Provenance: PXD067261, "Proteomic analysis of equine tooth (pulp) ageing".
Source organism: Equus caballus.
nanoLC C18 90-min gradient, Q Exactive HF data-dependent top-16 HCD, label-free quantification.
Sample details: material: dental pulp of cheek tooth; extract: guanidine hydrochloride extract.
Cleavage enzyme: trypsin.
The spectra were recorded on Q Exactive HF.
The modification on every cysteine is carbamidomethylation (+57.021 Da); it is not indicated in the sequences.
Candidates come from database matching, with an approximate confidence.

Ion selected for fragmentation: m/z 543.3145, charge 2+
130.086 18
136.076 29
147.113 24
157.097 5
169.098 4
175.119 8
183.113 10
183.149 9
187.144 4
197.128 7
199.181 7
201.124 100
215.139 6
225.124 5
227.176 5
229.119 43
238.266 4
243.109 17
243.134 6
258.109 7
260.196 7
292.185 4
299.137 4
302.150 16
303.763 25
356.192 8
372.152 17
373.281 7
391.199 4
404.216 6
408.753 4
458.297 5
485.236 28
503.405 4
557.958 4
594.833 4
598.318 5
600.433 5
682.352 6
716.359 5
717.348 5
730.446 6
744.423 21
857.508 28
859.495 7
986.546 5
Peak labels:
y1-NH3 130.086
y1 147.113
internal-LI-CO 199.181
a2 201.124
internal-EL-CO 215.139
internal-EL-H2O 225.124
internal-LI 227.176
b2 229.119
internal-NQ 243.109
internal-EL 243.134
internal-QE 258.109
y2 260.196
internal-LNQ 356.192
internal-NQE 372.152
y3 373.281
internal-ELNQ 485.236
y6 744.423
y7 857.508
y8 986.546
First choice: VELNQELIK
Probability: 99%
Not ruled out: nothing close
Mods: none; Elemental formula: C48H84N12O16; Precursor mass error: +1.5 ppm; Cleavages seen: 6 of 8; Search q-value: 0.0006; Order not fixed by the main ion series: N4-E6